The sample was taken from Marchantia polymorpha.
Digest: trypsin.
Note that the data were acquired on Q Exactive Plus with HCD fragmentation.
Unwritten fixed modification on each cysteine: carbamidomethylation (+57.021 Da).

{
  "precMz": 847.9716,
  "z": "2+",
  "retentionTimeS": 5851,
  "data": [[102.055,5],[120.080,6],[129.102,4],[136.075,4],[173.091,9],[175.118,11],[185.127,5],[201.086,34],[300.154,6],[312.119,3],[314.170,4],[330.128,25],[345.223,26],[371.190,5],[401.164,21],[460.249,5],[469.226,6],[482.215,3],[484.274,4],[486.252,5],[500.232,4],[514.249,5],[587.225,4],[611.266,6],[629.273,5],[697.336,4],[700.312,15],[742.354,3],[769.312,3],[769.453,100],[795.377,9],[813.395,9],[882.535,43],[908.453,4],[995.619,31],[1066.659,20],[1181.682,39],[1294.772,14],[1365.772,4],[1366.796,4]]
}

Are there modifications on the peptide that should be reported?
Negative.

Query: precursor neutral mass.
It comes to 1693.929 Da, via (m/z − 1.00728) × 2.

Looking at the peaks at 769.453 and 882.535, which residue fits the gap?
Gap: 113.082 | Match: leucine or isoleucine (L/I) | Residue mass: 113.084

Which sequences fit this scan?
AEEALDALLPLVDGIR (confident, 99%)

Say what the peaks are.
769.453 → y7
882.535 → y8
1181.682 → y11
201.086 → b2
995.619 → y9
345.223 → y3
330.128 → b3
401.164 → b4
1066.659 → y10
700.312 → b7
1294.772 → y12
175.118 → y1
173.091 → a2
795.377 → b8-18
813.395 → b8
611.266 → b6-18
300.154 → internal ALD
629.273 → b6
514.249 → b5
460.249 → y4
486.252 → a5
371.190 → internal ALDA
185.127 → internal AL
102.055 → imm. E
314.170 → internal EAL
312.119 → b3-18

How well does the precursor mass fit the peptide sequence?
Theory gives m/z 847.9698; the error is then +2.1 ppm.

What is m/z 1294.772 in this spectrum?
It is y12 at m/z 1294.772: the last 12 residues (LDALLPLVDGIR), charge 1+.